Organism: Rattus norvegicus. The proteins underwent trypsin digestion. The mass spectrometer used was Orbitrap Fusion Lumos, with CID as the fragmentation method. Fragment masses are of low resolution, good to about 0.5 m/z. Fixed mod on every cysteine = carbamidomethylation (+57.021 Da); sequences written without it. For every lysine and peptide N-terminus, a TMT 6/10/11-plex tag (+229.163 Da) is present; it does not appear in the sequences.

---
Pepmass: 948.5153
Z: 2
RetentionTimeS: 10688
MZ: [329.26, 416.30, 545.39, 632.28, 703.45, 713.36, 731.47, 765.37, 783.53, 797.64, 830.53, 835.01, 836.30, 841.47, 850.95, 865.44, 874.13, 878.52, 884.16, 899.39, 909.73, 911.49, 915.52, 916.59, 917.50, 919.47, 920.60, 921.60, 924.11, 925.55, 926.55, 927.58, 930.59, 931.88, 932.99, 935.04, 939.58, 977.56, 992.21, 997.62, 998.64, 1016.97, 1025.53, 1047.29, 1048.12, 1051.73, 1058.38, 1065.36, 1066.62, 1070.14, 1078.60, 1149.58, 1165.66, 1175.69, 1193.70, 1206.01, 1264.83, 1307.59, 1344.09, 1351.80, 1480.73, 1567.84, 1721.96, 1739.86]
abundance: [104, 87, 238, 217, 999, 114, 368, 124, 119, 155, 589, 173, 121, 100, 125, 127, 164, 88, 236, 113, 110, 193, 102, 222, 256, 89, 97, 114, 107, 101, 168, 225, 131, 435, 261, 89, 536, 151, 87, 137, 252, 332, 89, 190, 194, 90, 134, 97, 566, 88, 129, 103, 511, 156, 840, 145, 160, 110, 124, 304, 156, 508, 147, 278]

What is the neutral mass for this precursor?
The calculation (m/z − 1.00728) × 2 returns 1895.016 Da.

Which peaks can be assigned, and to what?
703.45,y6
919.47,y8
1066.62,y9
1165.66,y10
1264.83,y11
1351.80,y12
1480.73,y13
1567.84,y14
329.26,b1
416.30,b2
545.39,b3
632.28,b4
731.47,b5
830.53,b6
977.56,b7
1078.60,b8
1193.70,b9
1721.96,b14
713.36,b5-H2O
1175.69,b9-H2O
939.58,p-H2O++

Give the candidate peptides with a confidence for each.
VSESVVFTDTNSILR
Chance of being right: 99%
Not ruled out: none in contention

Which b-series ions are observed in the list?
b1, b2, b3, b4, b5, b6, b7, b8, b9 and b14.

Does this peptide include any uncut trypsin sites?
It has none.